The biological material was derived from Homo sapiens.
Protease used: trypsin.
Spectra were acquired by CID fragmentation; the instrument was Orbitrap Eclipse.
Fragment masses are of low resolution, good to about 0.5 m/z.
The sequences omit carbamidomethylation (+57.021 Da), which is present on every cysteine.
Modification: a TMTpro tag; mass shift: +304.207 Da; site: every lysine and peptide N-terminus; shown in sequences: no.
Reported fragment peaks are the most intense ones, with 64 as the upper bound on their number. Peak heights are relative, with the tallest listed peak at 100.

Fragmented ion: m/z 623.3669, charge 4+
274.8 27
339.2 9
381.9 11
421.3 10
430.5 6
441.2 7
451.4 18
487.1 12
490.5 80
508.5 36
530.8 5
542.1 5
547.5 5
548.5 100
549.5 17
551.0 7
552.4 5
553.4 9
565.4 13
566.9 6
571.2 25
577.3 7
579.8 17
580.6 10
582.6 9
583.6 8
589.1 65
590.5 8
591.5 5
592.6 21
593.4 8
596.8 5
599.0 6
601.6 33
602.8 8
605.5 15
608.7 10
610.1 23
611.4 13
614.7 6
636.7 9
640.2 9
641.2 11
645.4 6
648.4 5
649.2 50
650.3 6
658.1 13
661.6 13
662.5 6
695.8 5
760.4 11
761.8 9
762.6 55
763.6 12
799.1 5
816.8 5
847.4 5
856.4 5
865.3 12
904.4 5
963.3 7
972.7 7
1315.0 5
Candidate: TIAATPIQTLPQSQSTPK, 99%
Modified residues: only the fixed ones | Calculated mass: 2489.4350 Da | Intensity explained: 55% | From protein: POU domain, class 2, transcription factor 1 (POU2F1, P14859)
Marked peaks:
m/z 274.8: y2++
m/z 381.9: b5++
m/z 451.4: y1
m/z 487.1: b7++
m/z 548.5: y2
m/z 549.5: y2 isotope
m/z 589.1: y8++
m/z 590.5: b3
m/z 592.6: b9-H2O++
m/z 601.6: b9++
m/z 645.4: y9++
m/z 649.2: b10-H2O++ or y3
m/z 658.1: b10++
m/z 661.6: b4
m/z 662.5: b4 isotope
m/z 695.8: y10++
m/z 760.4: y11++
m/z 761.8: b12-H2O++
m/z 762.6: b5
m/z 763.6: b5 isotope
m/z 816.8: y12++
m/z 865.3: y13++
m/z 963.3: b16-H2O++
m/z 972.7: b7
m/z 1315.0: b10